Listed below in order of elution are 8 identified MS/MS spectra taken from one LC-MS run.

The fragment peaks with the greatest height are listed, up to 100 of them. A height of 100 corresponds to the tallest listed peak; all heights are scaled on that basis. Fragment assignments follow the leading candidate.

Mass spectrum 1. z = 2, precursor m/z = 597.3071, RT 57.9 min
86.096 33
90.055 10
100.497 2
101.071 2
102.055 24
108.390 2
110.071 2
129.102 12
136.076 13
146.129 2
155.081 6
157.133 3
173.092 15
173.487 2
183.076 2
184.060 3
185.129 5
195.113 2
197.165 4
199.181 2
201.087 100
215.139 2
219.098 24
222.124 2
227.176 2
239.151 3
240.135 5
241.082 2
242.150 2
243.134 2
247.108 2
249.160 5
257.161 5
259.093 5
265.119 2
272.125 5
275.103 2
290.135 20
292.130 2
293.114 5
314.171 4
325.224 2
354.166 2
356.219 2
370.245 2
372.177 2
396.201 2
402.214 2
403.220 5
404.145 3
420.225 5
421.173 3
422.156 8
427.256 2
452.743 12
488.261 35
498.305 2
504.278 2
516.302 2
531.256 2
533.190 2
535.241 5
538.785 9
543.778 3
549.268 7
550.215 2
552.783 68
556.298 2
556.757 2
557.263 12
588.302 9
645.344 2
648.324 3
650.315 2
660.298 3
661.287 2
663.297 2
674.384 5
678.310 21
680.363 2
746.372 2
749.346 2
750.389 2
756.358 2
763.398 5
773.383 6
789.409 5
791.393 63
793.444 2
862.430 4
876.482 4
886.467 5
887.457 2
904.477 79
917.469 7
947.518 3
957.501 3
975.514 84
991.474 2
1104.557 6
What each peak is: 90.055 y(1) +A, 219.098 y(2) +E, 290.135 y(3) +A, 403.220 y(4) +L, 516.302 y(5) +L, 645.344 y(6) +E, 257.161 b(2) +KQ, 420.225 b(3) +Y, 549.268 b(4) +E, 678.310 b(5) +E, 791.393 b(6) +L, 396.201 b(6)^2, 904.477 b(7) +L, 452.743 b(7)^2, 975.514 b(8) +A, 488.261 b(8)^2, 1104.557 b(9) +E, 552.783 b(9)^2, 201.087 y(2)-H2O, 272.125 y(3)-H2O, 239.151 b(2)-H2O, 240.135 b(2)-NH3, 402.214 b(3)-H2O, 531.256 b(4)-H2O, 660.298 b(5)-H2O, 661.287 b(5)-NH3, 773.383 b(6)-H2O, 886.467 b(7)-H2O, 887.457 b(7)-NH3, 957.501 b(8)-H2O, 543.778 b(9)-H2O^2, 650.315 a(5), 763.398 a(6), 876.482 a(7), 947.518 a(8), 588.302 precursor-H2O^2, 157.133 internal LA-CO, 185.129 internal LA, 199.181 internal LL-CO, 215.139 internal EL-CO, 227.176 internal LL, 241.082 internal EE-H2O, 243.134 internal EL, 259.093 internal EE, 265.119 internal YE-CO, 275.103 internal YE-H2O, 292.130 internal QY, 293.114 internal YE, 314.171 internal LAE, 354.166 internal EEL-H2O, 356.219 internal ELL, 372.177 internal EEL, 404.145 internal YEE-H2O, 421.173 internal QYE, 422.156 internal YEE, 427.256 internal ELLA, 535.241 internal YEEL, 550.215 internal QYEE, 86.096 immonium L/I, 101.071 immonium Q, 102.055 immonium E, 136.076 immonium Y
Sequence: KQYEELLAEA (0.99)
Intensity explained: 85%
From protein: Histone-lysine N-methyltransferase NSD3 (NSD3, Q9BZ95)

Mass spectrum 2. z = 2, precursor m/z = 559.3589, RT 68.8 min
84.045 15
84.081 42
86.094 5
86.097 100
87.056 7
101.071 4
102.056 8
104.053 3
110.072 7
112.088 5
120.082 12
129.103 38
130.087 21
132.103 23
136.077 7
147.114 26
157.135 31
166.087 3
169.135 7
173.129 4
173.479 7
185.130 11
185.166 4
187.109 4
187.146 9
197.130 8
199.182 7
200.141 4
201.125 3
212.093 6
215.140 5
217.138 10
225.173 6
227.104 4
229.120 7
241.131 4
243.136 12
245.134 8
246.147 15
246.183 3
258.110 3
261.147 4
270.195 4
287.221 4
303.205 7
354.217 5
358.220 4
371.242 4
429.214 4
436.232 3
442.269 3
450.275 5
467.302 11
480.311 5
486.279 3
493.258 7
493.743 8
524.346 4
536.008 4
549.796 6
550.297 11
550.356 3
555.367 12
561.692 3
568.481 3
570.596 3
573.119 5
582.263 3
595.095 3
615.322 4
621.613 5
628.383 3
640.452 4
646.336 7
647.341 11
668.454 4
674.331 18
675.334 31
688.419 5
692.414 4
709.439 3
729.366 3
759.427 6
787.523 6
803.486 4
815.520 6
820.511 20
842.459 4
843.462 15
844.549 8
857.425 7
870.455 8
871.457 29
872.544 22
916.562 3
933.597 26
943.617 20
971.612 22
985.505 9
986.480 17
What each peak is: 147.114 y(1) +K, 246.183 y(2) +V, 303.205 y(3) +G, 450.275 y(4) +F, 820.511 y(7) +TRI, 933.597 y(8) +I, 467.302 y(8)^2, 185.130 b(2) +AL, 555.367 b(5) +ITR, 668.454 b(6) +I, 815.520 b(7) +F, 872.544 b(8) +G, 971.612 b(9) +V, 129.103 y(1)-H2O, 130.087 y(1)-NH3, 803.486 y(7)-NH3, 916.562 y(8)-NH3, 157.135 a(2), 640.452 a(6), 787.523 a(7), 844.549 a(8), 943.617 a(9), 550.356 precursor-H2O^2, 371.242 internal ITR, 84.081 immonium K-NH3, 86.097 immonium L/I, 112.088 immonium R-NH3, 120.082 immonium F
Sequence: ALITRIFGVK (0.99)
Intensity explained: 48%
From protein: tRNA (32-2'-O)-methyltransferase regulator THADA (THADA, Q6YHU6)

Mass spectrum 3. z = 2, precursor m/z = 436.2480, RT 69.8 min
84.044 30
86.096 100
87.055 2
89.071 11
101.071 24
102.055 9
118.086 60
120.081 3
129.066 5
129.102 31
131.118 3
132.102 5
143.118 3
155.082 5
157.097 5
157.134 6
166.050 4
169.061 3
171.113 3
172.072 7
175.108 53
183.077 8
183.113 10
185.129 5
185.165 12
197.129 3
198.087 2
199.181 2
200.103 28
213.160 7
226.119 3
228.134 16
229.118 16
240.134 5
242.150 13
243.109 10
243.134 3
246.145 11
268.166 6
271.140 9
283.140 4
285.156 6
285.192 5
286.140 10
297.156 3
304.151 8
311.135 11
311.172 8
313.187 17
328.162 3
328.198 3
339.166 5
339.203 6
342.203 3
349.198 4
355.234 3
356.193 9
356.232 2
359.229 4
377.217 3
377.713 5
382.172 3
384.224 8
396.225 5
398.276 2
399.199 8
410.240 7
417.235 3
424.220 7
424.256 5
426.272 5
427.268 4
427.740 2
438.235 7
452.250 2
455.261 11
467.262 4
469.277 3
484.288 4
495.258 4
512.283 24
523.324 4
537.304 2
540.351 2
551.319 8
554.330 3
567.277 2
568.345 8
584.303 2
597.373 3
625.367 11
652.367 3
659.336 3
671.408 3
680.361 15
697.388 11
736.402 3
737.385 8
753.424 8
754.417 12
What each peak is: 118.086 y(1) +V, 175.108 y(2) +G, 304.151 y(3) +E, 417.235 y(4) +L, 659.336 y(7) +GNA, 213.160 b(2) +VL, 384.224 b(4) +GN, 455.261 b(5) +A, 568.345 b(6) +L, 697.388 b(7) +E, 754.417 b(8) +G, 157.097 y(2)-H2O, 286.140 y(3)-H2O, 584.303 y(6)-H2O, 438.235 b(5)-NH3, 551.319 b(6)-NH3, 680.361 b(7)-NH3, 736.402 b(8)-H2O, 737.385 b(8)-NH3, 185.165 a(2), 356.232 a(4), 427.268 a(5), 540.351 a(6), 243.109 internal GNA, 285.156 internal LGN, 356.193 internal LGNA, 84.044 immonium E-H2O, 86.096 immonium L/I, 87.055 immonium N, 102.055 immonium E
Sequence: VLGNALEGV (0.95)
Intensity explained: 48%
From protein: Nuclear autoantigenic sperm protein (NASP, P49321)

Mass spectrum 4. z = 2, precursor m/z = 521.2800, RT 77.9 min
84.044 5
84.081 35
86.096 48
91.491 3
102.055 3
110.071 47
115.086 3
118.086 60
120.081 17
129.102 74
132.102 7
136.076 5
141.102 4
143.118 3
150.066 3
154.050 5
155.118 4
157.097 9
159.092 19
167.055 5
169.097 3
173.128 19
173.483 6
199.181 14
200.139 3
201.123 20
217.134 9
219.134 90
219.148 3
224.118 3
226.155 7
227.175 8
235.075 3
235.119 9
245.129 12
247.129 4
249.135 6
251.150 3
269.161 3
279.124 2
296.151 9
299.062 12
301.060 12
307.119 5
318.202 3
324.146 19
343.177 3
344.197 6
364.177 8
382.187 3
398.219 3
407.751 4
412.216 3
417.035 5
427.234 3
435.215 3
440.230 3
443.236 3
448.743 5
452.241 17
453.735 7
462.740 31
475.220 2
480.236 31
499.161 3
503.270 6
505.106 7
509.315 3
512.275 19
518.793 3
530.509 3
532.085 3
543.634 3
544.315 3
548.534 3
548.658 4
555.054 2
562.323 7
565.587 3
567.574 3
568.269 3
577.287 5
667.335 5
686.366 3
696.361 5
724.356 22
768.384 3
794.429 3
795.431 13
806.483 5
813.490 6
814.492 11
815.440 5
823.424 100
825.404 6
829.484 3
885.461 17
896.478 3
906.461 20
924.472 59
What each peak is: 118.086 y(1) +V, 219.134 y(2) +T, 318.202 y(3) +V, 562.323 y(5) +PF, 885.461 y(7) +WH, 443.236 y(7)^2, 157.097 b(2) +GV, 343.177 b(3) +W, 480.236 b(4) +H, 577.287 b(5) +P, 724.356 b(6) +F, 823.424 b(7) +V, 412.216 b(7)^2, 924.472 b(8) +T, 462.740 b(8)^2, 201.123 y(2)-H2O, 544.315 y(5)-H2O, 906.461 b(8)-H2O, 453.735 b(8)-H2O^2, 129.102 a(2), 452.241 a(4), 696.361 a(6), 795.431 a(7), 896.478 a(8), 512.275 precursor-H2O^2, 217.134 internal PF-CO, 235.119 internal HP, 245.129 internal PF, 296.151 internal WH-CO, 324.146 internal WH, 344.197 internal PFV, 382.187 internal HPF, 568.269 internal WHPF, 110.071 immonium H, 120.081 immonium F, 159.092 immonium W
Sequence: GVWHPFVTV (0.99)
Intensity explained: 67%
From protein: von Willebrand factor A domain-containing protein 8 (VWA8, A3KMH1)

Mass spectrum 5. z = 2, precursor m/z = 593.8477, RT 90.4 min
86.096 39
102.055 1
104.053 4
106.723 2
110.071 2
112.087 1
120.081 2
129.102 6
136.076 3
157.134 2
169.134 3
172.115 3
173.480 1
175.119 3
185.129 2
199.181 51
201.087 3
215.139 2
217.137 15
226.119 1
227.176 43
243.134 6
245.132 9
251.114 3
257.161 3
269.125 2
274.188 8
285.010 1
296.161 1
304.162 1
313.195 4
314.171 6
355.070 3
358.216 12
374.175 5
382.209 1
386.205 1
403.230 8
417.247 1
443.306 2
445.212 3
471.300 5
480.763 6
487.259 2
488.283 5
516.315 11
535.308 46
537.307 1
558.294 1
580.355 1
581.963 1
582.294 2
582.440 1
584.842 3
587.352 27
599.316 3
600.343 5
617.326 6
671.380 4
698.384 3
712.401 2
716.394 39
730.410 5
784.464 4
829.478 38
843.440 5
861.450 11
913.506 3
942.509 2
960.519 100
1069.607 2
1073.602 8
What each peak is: 274.188 y(2) +RV, 403.230 y(3) +E, 516.315 y(4) +L, 587.352 y(5) +A, 716.394 y(6) +E, 829.478 y(7) +L, 960.519 y(8) +M, 480.763 y(8)^2, 1073.602 y(9) +I, 537.307 y(9)^2, 227.176 b(2) +II, 358.216 b(3) +M, 471.300 b(4) +L, 600.343 b(5) +E, 671.380 b(6) +A, 784.464 b(7) +L, 913.506 b(8) +E, 1069.607 b(9) +R, 535.308 b(9)^2, 257.161 y(2)-NH3, 386.205 y(3)-NH3, 698.384 y(6)-H2O, 942.509 y(8)-H2O, 199.181 a(2), 443.306 a(4), 584.842 precursor-H2O^2, 157.134 internal AL-CO, 185.129 internal AL, 201.087 internal EA, 215.139 internal LE-CO, 217.137 internal IM-CO, 243.134 internal LE, 245.132 internal IM, 296.161 internal LEA-H2O, 314.171 internal LEA, 374.175 internal MLE, 445.212 internal MLEA, 487.259 internal IMLE, 86.096 immonium L/I, 102.055 immonium E, 104.053 immonium M, 112.087 immonium R-NH3
Sequence: IIMLEALERV (0.99)
Intensity explained: 86%

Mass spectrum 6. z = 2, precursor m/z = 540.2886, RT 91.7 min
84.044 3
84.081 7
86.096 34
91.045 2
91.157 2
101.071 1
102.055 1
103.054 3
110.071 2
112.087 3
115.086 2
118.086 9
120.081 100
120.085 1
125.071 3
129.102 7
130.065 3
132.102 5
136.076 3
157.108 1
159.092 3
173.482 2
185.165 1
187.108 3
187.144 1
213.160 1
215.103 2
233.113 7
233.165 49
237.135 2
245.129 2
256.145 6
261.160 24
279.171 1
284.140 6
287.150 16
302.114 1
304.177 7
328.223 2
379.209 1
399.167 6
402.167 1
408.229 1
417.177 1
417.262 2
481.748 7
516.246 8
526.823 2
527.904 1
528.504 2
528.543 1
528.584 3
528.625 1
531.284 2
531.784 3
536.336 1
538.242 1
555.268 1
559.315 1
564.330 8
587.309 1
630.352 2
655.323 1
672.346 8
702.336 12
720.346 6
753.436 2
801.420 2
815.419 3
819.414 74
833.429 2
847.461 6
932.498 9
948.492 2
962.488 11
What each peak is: 118.086 y(1) +V, 233.113 y(2) +D, 516.246 y(4) +PW, 672.346 y(5) +R, 819.414 y(6) +F, 932.498 y(7) +L, 261.160 b(2) +FL, 408.229 b(3) +F, 564.330 b(4) +R, 847.461 b(6) +PW, 962.488 b(7) +D, 481.748 b(7)^2, 215.103 y(2)-H2O, 655.323 y(5)-NH3, 233.165 a(2), 536.336 a(4), 531.284 precursor-H2O^2, 256.145 internal PW-CO, 284.140 internal PW, 302.114 internal WD, 304.177 internal FR, 399.167 internal PWD, 417.262 internal LFR, 555.268 internal RPWD, 587.309 internal FRPW, 86.096 immonium L/I, 112.087 immonium R-NH3, 120.081 immonium F, 159.092 immonium W
Sequence: FLFRPWDV (0.99)
Intensity explained: 76%
From protein: Ubiquitin-like modifier-activating enzyme 1 (UBA1, P22314)

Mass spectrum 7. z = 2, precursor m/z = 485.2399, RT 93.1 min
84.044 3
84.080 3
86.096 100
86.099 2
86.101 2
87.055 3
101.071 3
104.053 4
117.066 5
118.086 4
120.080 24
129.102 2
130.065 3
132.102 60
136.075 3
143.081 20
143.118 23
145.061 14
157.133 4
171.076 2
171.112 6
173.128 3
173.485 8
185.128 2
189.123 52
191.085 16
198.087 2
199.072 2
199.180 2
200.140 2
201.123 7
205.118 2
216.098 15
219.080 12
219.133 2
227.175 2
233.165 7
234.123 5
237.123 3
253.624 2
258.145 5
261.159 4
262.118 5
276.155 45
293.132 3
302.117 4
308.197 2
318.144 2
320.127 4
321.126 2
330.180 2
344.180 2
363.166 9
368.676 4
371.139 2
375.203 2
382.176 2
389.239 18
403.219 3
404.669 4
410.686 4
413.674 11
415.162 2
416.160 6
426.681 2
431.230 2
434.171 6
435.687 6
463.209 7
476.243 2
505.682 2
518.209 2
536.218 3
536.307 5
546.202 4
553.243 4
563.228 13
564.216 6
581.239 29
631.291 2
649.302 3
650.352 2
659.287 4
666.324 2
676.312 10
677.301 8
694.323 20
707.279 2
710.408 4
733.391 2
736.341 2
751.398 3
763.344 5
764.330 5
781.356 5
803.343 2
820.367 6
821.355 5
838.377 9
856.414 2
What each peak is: 132.102 y(1) +L, 189.123 y(2) +G, 276.155 y(3) +S, 389.239 y(4) +I, 536.307 y(5) +F, 650.352 y(6) +N, 751.398 y(7) +T, 219.080 b(2) +SM, 320.127 b(3) +T, 434.171 b(4) +N, 581.239 b(5) +F, 694.323 b(6) +I, 781.356 b(7) +S, 838.377 b(8) +G, 171.112 y(2)-H2O, 258.145 y(3)-H2O, 733.391 y(7)-H2O, 302.117 b(3)-H2O, 416.160 b(4)-H2O, 563.228 b(5)-H2O, 564.216 b(5)-NH3, 676.312 b(6)-H2O, 677.301 b(6)-NH3, 763.344 b(7)-H2O, 764.330 b(7)-NH3, 820.367 b(8)-H2O, 821.355 b(8)-NH3, 191.085 a(2), 553.243 a(5), 666.324 a(6), 117.066 internal SG-CO, 145.061 internal SG, 173.128 internal IS-CO, 198.087 internal TN-H2O, 201.123 internal IS, 216.098 internal TN, 233.165 internal FI-CO, 234.123 internal NF-CO, 261.159 internal FI, 262.118 internal NF, 363.166 internal TNF, 375.203 internal NFI, 86.096 immonium L/I, 87.055 immonium N, 104.053 immonium M, 120.080 immonium F
Sequence: SMTNFISGL (0.99)
Intensity explained: 75%
From protein: E3 ubiquitin-protein ligase RFWD3 (RFWD3, Q6PCD5)

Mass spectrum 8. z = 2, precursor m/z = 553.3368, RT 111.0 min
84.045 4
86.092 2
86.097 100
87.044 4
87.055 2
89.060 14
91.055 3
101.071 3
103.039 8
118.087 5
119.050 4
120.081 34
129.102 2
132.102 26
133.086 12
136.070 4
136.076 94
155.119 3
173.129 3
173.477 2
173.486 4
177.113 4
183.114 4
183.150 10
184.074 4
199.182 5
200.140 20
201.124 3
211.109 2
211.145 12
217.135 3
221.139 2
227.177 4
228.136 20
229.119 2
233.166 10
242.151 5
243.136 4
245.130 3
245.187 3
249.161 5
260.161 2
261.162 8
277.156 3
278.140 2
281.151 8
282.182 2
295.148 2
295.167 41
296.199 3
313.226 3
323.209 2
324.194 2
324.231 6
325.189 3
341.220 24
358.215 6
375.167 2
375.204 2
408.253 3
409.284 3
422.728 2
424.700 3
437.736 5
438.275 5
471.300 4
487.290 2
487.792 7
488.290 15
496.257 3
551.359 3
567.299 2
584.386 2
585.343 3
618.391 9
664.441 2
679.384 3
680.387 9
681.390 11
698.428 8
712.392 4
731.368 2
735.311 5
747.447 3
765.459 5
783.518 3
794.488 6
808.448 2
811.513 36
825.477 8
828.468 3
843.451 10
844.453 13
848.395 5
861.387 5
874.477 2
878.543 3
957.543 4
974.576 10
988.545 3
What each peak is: 132.102 y(1) +L, 295.167 y(2) +Y, 408.253 y(3) +I, 618.391 y(5) +PI, 765.459 y(6) +F, 878.543 y(7) +L, 228.136 b(2) +NL, 341.220 b(3) +L, 488.290 b(4) +F, 585.343 b(5) +P, 698.428 b(6) +I, 811.513 b(7) +I, 974.576 b(8) +Y, 277.156 y(2)-H2O, 211.109 b(2)-NH3, 323.209 b(3)-H2O, 324.194 b(3)-NH3, 794.488 b(7)-NH3, 957.543 b(8)-NH3, 87.055 a(1), 200.140 a(2), 313.226 a(3), 783.518 a(7), 183.150 internal PI-CO, 199.182 internal LL-CO, 211.145 internal PI, 217.135 internal FP-CO, 227.177 internal LL, 233.166 internal LF-CO, 245.130 internal FP, 261.162 internal LF, 324.231 internal PII, 358.215 internal LFP, 471.300 internal LLFP, 86.097 immonium L/I, 120.081 immonium F, 136.076 immonium Y
Sequence: NLLFPIIYL (0.99)
Intensity explained: 68%
From protein: Large neutral amino acids transporter small subunit 2 (SLC7A8, Q9UHI5)

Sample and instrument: Sample origin: Homo sapiens. The peptides were not produced by a protease digestion step. Fragment spectra were generated by HCD and measured on Orbitrap Fusion.